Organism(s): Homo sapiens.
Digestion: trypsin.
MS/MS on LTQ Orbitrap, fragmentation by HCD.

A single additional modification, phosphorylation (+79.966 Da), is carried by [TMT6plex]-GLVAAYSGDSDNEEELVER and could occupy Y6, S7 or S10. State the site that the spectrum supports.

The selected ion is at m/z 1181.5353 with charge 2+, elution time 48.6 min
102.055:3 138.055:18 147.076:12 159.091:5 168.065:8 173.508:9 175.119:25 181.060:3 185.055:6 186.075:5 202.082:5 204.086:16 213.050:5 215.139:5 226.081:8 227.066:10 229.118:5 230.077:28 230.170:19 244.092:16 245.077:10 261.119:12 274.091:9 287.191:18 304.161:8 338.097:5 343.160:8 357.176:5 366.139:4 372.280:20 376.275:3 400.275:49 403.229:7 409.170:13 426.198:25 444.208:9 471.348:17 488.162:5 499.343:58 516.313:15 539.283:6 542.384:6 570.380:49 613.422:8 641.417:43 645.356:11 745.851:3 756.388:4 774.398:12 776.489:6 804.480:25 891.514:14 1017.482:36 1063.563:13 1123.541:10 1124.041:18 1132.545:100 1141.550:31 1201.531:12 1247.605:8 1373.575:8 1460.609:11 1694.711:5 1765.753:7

The ion evidence from b7 at 891.514 and b9 at 1063.563 matches a modified S10 and not a modification on S7. A fit to b6 at 804.480, b7 at 891.514 and b9 at 1063.563 is obtained with S10 and not with Y6. Position of the modification: S10. Written out: [TMT6plex]-GLVAAYSGDS[Phospho]DNEEELVER.

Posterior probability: 99%
Peak assignments:
y1 175.119
y2 304.161
y3 403.229
y4 516.313
y5 645.356
y6 774.398
y8 1017.482
b1 287.191
b2 400.275
b3 499.343
b4 570.380
b5 641.417
b6 804.480
b7 891.514
b9 1063.563
y6-H2O 756.388
y10-H3PO4 1201.531
y12-H3PO4 1373.575
y13-H3PO4 1460.609
y15-H3PO4 1694.711
y16-H3PO4 1765.753
b11-H3PO4 1247.605
a2 372.280
a3 471.348
a4 542.384
a5 613.422
a6 776.489
p-H3PO4++ 1132.545
DN-CO internal 202.082
NE-H2O internal 226.081
VE internal 229.118
DN internal 230.077
NE internal 244.092
DNEE internal 488.162
E immonium 102.055
tag ion 230.170